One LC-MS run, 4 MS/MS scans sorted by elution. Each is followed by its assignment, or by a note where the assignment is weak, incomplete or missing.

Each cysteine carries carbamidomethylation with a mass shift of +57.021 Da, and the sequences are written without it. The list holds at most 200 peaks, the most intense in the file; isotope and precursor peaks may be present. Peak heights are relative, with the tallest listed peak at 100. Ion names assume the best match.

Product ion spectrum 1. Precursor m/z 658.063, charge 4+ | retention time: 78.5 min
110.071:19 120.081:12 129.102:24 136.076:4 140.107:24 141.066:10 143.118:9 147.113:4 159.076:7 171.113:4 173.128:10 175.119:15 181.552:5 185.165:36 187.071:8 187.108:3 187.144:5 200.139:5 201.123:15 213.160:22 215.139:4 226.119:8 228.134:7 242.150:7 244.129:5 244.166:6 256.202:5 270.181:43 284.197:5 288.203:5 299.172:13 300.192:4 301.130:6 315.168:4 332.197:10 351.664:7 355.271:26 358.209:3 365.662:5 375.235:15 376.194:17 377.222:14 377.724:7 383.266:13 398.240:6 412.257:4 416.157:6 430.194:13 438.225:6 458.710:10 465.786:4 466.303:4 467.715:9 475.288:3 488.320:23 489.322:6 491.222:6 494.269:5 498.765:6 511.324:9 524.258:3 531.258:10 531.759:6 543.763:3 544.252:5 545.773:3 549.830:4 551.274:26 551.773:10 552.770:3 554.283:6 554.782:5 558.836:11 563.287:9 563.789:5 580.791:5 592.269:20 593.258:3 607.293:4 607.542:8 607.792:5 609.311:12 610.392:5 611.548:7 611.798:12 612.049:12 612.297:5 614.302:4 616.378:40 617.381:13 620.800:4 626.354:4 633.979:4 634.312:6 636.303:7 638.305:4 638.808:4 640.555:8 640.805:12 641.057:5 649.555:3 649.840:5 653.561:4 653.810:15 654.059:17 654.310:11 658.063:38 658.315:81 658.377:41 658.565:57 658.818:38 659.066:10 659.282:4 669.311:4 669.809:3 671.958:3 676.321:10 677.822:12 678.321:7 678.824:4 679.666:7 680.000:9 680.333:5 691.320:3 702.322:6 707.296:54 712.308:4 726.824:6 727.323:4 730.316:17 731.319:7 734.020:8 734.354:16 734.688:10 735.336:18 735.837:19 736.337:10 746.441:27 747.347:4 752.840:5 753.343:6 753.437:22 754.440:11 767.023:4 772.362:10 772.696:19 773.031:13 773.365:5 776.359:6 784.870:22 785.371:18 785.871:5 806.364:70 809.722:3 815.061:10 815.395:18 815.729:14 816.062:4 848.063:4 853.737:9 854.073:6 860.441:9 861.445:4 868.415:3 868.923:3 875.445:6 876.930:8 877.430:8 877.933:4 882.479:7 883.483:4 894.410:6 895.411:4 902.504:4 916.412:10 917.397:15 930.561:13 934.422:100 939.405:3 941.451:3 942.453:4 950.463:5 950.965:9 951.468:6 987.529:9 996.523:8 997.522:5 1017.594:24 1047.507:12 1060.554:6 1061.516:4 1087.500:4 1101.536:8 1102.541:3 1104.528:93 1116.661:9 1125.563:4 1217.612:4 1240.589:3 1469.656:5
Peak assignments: 110.071: imm(H); 120.081: imm(F); 136.076: imm(Y); 159.076: a2; 175.119: y1; 187.071: b2; 288.203: y2; 315.168: b3; 358.209: y3-NH3; 365.662: b6++; 375.235: y3; 377.222: y6++; 377.724: y6++ 13C; 416.157: int. DYH; 430.194: b4; 488.320: y4; 489.322: y4 13C; 498.765: y8++; 531.258: b8++; 531.759: b8++ 13C; 544.252: int. KDYH; 554.283: y9-H2O++; 554.782: y9-H2O++ 13C; 563.287: y9++; 563.789: y9++ 13C; 580.791: b9++; 593.258: b5; 611.548: y19++++; 611.798: y10-H2O++; 612.297: y10-H2O++ 13C; 616.378: y5; 617.381: y5 13C; 620.800: y10++; 633.979: y15+++; 634.312: y15+++ 13C; 638.305: b10++; 638.808: b10++ 13C; 653.561: precursor-H2O++++; 653.810: precursor-NH3++++; 654.059: precursor-NH3++++ 13C; 654.310: precursor-NH3++++ 13C2; 658.063: precursor++++; 658.315: precursor++++ 13C; 658.565: precursor++++ 13C2; 658.818: precursor++++ 13C3; 669.311: y11-NH3++; 669.809: y11-NH3++ 13C; 671.958: b16+++; 677.822: y11++; 678.321: y11++ 13C; 678.824: y11++ 13C2; 679.666: y16+++; 680.000: y16+++ 13C; 680.333: y16+++ 13C2; 702.322: a6; 712.308: b6-H2O; 726.824: y12-NH3++; 727.323: y12-NH3++ 13C; 730.316: b6; 731.319: b6 13C; 734.020: y17+++; 734.354: y17+++ 13C; 734.688: y17+++ 13C2; 735.336: y12++; 735.837: y12++ 13C; 736.337: y12++ 13C2; 752.840: b12++; 753.343: b12++ 13C; 753.437: y6; 754.440: y6 13C; 772.362: y18+++; 772.696: y18+++ 13C; 773.031: y18+++ 13C2; 773.365: y18+++ 13C3; 776.359: y13-NH3++; 784.870: y13++; 785.371: y13++ 13C; 785.871: y13++ 13C2; 815.061: y19+++; 815.395: y19+++ 13C; 815.729: y19+++ 13C2; 816.062: y19+++ 13C3; 868.415: y14-NH3++; 868.923: y14-NH3++ 13C; 876.930: y14++; 877.430: y14++ 13C; 877.933: y14++ 13C2; 882.479: y7; 883.483: y7 13C; 941.451: y15-H2O++; 950.463: y15++; 950.965: y15++ 13C; 951.468: y15++ 13C2; 996.523: y8; 997.522: y8 13C; 1061.516: b8; 1125.563: y9; 1240.589: y10; 1469.656: y12
Match: ADKDYHFK(+56.03)VDNDENEHQLSLR, 90%
Monoisotopic mass: 2628.2205 Da
Intensity explained: 46%
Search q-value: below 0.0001

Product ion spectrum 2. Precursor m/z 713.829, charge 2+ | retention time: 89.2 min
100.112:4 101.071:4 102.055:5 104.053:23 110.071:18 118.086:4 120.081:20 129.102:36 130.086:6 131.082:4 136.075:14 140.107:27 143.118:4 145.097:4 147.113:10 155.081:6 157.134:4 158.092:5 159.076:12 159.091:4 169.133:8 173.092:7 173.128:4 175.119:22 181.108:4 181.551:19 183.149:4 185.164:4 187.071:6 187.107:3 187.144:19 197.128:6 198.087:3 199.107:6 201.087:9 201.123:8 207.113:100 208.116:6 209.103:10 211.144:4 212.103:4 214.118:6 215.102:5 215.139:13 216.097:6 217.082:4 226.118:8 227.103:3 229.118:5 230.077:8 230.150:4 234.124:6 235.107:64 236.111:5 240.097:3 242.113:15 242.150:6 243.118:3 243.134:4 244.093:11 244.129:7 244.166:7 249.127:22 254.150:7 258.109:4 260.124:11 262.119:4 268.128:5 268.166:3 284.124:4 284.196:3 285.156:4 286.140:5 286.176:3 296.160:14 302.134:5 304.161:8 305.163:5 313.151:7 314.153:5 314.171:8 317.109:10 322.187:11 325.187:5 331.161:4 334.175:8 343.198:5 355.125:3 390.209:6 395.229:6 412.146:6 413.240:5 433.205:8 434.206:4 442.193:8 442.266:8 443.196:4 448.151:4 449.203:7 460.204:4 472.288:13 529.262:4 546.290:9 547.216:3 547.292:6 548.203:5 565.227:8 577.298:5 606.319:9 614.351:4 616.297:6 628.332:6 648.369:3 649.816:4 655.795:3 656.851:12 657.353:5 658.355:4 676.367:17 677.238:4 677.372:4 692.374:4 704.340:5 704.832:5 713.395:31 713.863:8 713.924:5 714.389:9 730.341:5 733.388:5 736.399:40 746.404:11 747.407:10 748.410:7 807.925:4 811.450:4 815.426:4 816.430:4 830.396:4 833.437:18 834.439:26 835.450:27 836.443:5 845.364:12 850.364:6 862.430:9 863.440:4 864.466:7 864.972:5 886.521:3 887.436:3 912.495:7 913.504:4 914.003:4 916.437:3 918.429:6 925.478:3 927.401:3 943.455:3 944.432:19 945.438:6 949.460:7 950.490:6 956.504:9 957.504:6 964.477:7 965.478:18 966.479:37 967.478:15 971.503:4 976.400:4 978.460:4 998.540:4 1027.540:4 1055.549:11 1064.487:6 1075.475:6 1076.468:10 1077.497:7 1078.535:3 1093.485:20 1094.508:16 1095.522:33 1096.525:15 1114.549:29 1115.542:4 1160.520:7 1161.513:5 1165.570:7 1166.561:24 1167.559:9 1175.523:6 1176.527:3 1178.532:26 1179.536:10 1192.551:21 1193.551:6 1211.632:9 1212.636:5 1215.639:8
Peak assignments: 102.055: imm(E); 104.053: imm(M); 118.086: y1; 120.081: imm(F); 207.113: a2; 208.116: a2 13C; 235.107: b2; 236.111: b2 13C; 249.127: y2; 268.128: int. VGE-H2O; 286.140: int. VGE; 317.109: int. SN(+0.98)N; 334.175: b3; 343.198: int. VDK; 442.266: int. VDKV; 448.151: int. SN(+0.98)NM; 449.203: b4; 547.216: y5-H2O; 548.203: y5-NH3; 565.227: y5; 577.298: b5; 648.369: a6; 676.367: b6; 677.238: y6-NH3; 677.372: b6 13C; 733.388: b7; 834.439: a8; 835.450: a8 13C; 850.364: y8; 862.430: b8; 863.440: b8 13C; 949.460: b9; 978.460: y9; 1064.487: b10; 1075.475: y10-H2O; 1093.485: y10; 1160.520: b11-H2O; 1175.523: y11-NH3; 1176.527: y11-NH3 13C; 1178.532: b11; 1179.536: b11 13C; 1192.551: y11; 1193.551: y11 13C
Match: SFVDKVGESN(+0.98)NMV, 90%; or SFVDKVGESNN(+0.98)MV, 10%
These differ only in where the modification sits.
Monoisotopic mass: 1425.6446 Da
Intensity explained: 30%
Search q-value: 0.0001

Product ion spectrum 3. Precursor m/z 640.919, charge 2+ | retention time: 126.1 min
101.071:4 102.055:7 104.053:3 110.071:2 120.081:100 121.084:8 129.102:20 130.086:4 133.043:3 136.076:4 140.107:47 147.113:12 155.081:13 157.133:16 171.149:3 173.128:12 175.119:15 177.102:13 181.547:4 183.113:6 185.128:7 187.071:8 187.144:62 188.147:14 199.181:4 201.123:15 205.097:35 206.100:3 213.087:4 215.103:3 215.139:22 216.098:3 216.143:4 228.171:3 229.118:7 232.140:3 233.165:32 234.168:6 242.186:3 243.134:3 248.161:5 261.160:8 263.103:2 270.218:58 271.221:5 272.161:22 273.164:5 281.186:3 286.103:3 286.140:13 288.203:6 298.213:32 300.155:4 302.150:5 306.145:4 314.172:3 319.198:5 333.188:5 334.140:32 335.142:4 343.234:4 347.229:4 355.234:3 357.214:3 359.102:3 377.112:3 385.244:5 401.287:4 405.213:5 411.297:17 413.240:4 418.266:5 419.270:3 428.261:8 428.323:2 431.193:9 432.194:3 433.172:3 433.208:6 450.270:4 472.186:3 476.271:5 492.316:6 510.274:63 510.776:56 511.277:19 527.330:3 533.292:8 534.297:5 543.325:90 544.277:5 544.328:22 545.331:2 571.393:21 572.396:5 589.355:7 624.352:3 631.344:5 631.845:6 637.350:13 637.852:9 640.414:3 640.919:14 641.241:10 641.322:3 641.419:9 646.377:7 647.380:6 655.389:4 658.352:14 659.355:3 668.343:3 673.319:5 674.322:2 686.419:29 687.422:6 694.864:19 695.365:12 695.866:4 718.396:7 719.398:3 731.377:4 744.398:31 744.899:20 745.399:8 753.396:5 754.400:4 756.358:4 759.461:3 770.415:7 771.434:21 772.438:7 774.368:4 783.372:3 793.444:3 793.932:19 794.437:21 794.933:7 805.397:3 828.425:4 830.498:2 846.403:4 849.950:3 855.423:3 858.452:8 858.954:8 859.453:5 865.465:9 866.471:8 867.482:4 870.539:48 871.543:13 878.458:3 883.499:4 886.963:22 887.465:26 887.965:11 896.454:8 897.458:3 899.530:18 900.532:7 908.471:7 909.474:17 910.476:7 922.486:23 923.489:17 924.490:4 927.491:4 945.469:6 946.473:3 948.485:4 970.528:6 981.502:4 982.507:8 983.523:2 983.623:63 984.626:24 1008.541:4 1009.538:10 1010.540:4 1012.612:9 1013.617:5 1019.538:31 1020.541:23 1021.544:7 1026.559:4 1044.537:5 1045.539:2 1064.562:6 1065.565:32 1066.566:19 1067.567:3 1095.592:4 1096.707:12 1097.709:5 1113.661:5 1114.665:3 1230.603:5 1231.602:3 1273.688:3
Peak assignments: 157.133: a1; 175.119: y1; 270.218: a2; 271.221: a2 13C; 281.186: b2-NH3; 286.140: int. DGL; 288.203: y2; 298.213: b2; 401.287: y3; 411.297: b3; 413.240: int. IK(+56.03)D; 492.316: y8++; 571.393: y5; 572.396: y5 13C; 640.919: precursor++; 641.419: precursor++ 13C; 686.419: y6; 687.422: y6 13C; 870.539: y7; 871.543: y7 13C; 983.623: y8; 984.626: y8 13C; 1096.707: y9; 1097.709: y9 13C
Match: K(+56.03)LIK(+56.03)DGLIIR, 90%
Monoisotopic mass: 1279.8228 Da
Intensity explained: 20%
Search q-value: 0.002

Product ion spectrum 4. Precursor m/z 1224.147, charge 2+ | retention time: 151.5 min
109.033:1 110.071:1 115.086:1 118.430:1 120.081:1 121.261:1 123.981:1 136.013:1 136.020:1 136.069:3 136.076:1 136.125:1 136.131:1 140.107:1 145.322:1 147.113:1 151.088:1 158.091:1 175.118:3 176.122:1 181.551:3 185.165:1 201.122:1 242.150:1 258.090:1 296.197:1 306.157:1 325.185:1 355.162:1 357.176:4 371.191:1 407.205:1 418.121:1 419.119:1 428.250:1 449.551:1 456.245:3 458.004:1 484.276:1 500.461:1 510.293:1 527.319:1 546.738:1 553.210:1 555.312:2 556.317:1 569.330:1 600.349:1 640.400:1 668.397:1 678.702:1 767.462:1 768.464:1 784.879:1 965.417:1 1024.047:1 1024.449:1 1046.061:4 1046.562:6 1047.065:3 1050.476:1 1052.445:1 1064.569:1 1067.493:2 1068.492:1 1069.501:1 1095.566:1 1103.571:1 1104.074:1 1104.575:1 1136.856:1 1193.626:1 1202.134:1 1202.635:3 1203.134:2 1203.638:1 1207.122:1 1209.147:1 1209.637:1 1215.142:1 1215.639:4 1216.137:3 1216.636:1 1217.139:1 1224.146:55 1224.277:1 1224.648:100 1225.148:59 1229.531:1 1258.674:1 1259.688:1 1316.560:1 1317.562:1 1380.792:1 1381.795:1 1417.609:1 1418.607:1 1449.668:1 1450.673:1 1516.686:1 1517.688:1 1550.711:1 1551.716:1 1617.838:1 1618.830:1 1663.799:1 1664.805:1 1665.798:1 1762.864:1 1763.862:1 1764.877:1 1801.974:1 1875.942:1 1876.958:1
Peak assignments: 120.081: imm(F); 158.091: y1-NH3; 175.118: y1; 176.122: y1 13C; 242.150: b2; 306.157: y2; 357.176: b3; 371.191: int. GDVV; 407.205: y3; 428.250: a4; 456.245: b4; 527.319: a5; 555.312: b5; 556.317: b5 13C; 640.400: a6; 668.397: b6; 767.462: b7; 768.464: b7 13C; 1046.061: y19++; 1046.562: y19++ 13C; 1047.065: y19++ 13C2; 1067.493: y10; 1068.492: y10 13C; 1069.501: y10 13C2; 1103.571: y20++; 1104.074: y20++ 13C; 1104.575: y20++ 13C2; 1215.142: precursor-H2O++; 1215.639: precursor-NH3++; 1216.137: precursor-NH3++ 13C; 1216.636: precursor-NH3++ 13C2; 1217.139: precursor-NH3++ 13C3; 1224.146: precursor++; 1224.648: precursor++ 13C; 1225.148: precursor++ 13C2; 1380.792: b12; 1381.795: b12 13C; 1449.668: y13-NH3; 1450.673: y13-NH3 13C; 1550.711: y14-NH3; 1551.716: y14-NH3 13C; 1663.799: y15-NH3; 1664.805: y15-NH3 13C; 1665.798: y15-NH3 13C2; 1762.864: y16-NH3; 1763.862: y16-NH3 13C; 1764.877: y16-NH3 13C2; 1875.942: y17-NH3; 1876.958: y17-NH3 13C
Match: K(+56.03)GDVVIVLTGWRPGSGFTNTMR, 40%; or none of these, 60%

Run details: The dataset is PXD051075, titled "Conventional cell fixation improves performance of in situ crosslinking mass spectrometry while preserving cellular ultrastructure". Species in the dataset: Escherichia coli and Homo sapiens. Sample details: strain: A549; material: cells; treatment: 4% formaldehyde fixation; dose: 1 mM labeling reagent; time: 30 min labeling; medium: Ham's F-12K with 10% FBS. Protease for the digest: trypsin. Instrument = Orbitrap Eclipse; fragmentation = HCD.